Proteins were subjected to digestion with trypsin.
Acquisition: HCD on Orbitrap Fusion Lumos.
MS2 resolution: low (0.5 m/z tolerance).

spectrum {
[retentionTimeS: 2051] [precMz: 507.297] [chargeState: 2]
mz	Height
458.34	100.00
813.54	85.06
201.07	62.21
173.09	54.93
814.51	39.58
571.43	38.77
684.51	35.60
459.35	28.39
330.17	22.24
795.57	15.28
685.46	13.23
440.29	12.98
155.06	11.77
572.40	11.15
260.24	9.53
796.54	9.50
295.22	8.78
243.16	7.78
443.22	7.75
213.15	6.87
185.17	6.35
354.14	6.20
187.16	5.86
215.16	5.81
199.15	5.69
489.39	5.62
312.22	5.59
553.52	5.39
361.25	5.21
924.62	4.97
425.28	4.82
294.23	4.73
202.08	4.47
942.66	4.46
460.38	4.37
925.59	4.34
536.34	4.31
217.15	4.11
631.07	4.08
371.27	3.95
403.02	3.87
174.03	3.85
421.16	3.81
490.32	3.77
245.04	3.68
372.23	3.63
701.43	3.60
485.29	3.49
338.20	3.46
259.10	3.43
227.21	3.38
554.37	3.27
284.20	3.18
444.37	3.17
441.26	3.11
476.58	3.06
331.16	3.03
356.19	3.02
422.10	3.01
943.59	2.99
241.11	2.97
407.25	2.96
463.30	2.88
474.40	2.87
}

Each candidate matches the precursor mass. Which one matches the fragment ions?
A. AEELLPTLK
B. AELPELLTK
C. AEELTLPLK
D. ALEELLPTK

It is A, AEELLPTLK.

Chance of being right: 99%
Annotated peaks:
y2 +LK: 260.24
y3 +T: 361.25
y4 +P: 458.34
y5 +L: 571.43
y6 +L: 684.51
y7 +E: 813.54
y7 2+: 407.25
y8 +E: 942.66
b2 +AE: 201.07
b3 +E: 330.17
b4 +L: 443.22
y2-NH3: 243.16
y4-H2O: 440.29
y7-H2O: 795.57
y8-H2O: 924.62
b3-H2O: 312.22
b4-H2O: 425.28
a2: 173.09
b4 13C: 444.37
y4 13C: 459.35
y5 13C: 572.40
y6 13C: 685.46
y7 13C: 814.51
y8 13C: 943.59